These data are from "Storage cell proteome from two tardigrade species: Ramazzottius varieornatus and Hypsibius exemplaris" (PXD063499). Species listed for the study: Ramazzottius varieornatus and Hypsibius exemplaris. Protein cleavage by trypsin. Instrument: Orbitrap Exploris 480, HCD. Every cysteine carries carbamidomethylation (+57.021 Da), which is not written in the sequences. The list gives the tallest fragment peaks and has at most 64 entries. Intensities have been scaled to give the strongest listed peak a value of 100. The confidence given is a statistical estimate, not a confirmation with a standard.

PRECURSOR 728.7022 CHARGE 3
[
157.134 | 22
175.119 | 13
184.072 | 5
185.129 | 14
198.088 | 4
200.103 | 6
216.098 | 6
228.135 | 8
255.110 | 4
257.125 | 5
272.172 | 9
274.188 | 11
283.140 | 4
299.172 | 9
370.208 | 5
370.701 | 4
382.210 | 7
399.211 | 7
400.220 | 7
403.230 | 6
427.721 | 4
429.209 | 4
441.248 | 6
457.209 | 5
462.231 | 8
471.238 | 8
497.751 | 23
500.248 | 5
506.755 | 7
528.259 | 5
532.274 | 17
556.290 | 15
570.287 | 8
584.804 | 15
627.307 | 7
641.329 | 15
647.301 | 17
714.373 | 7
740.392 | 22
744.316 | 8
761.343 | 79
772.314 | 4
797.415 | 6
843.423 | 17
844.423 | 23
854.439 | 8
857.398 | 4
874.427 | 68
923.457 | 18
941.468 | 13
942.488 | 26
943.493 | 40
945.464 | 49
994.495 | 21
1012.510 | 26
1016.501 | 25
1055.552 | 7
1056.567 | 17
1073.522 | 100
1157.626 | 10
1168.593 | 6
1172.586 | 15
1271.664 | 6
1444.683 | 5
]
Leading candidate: LAGGAAEAVGGSAVGAAINDEEVR
Confidence: very high, 99%
Competing matches: none found
Modifications: none | Formula: C90H150N28O35 | Precursor mass error: +1.3 ppm | Precursor neutral mass: 2183.085 Da
What each peak is: [(175.119, "y1"), (274.188, "y2"), (403.230, "y3"), (532.274, "y4"), (647.301, "y5"), (761.343, "y6"), (874.427, "y7"), (945.464, "y8"), (1016.501, "y9"), (1073.522, "y10"), (1172.586, "y11"), (185.129, "b2"), (299.172, "b4"), (370.208, "b5"), (441.248, "b6"), (570.287, "b7"), (641.329, "b8"), (740.392, "b9"), (797.415, "b10"), (854.439, "b11"), (941.468, "b12"), (1012.510, "b13"), (1168.593, "b15"), (744.316, "y6-NH3"), (857.398, "y7-NH3"), (429.209, "y7-NH3++"), (528.259, "y10-H2O++"), (923.457, "b12-H2O"), (994.495, "b13-H2O"), (157.134, "a2"), (198.088, "int. GSA-H2O"), (200.103, "int. GAA"), (216.098, "int. GSA"), (228.135, "int. IN"), (257.125, "int. AGGA")]